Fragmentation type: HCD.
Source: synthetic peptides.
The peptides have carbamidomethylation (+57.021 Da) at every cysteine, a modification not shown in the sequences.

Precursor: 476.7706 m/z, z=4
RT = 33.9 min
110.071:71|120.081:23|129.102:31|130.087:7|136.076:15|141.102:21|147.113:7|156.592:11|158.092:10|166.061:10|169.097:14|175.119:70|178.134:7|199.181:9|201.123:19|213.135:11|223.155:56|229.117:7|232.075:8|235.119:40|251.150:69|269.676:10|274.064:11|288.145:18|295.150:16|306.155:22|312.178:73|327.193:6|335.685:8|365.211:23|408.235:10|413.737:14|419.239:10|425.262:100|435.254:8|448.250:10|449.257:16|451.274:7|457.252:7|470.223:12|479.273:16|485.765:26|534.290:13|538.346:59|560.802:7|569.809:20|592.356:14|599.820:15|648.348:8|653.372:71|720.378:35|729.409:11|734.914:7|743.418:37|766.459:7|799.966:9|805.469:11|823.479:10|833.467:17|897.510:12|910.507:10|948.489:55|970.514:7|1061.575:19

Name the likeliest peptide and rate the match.
APHLPRGPAPSGLDLLHR
Reliability: very high, 99%
Also possible: -

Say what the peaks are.
y3 at 425.262, y2 at 312.178, y5 at 653.372, imm H at 110.071, y1 at 175.119, internal HL at 251.150, y4 at 538.346, internal HL-CO at 223.155, internal PH at 235.119, y14++ at 743.418, b7++ at 365.211, b3 at 306.155, a2 at 141.102, b12++ at 569.809, internal LD-CO at 201.123, y10-NH3 at 1061.575, b3-H2O at 288.145, b9++ at 449.257, y2-NH3 at 295.150, internal PRGPA at 479.273, b8++ at 413.737, b2 at 169.097, internal PSGLD at 470.223, b9 at 897.510, y3++ at 213.135, y2++ at 156.592, b7 at 729.409, y7-H2O at 805.469, y4++ at 269.676, y1-NH3 at 158.092, b4 at 419.239, y3-NH3 at 408.235, y8 at 910.507, y7 at 823.479, y15++ at 799.966, y6 at 766.459, internal LD at 229.117, b12-H2O++ at 560.802, y5++ at 327.193

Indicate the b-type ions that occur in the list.
b2, b3, b4, b7, b8, b9 and b12.

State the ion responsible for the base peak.
The signal at m/z 425.262 is annotated y3: the last 3 residues (LHR), charge 1+.

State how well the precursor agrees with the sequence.
The calculated m/z equals 476.7708; accordingly, the error equals -0.4 ppm.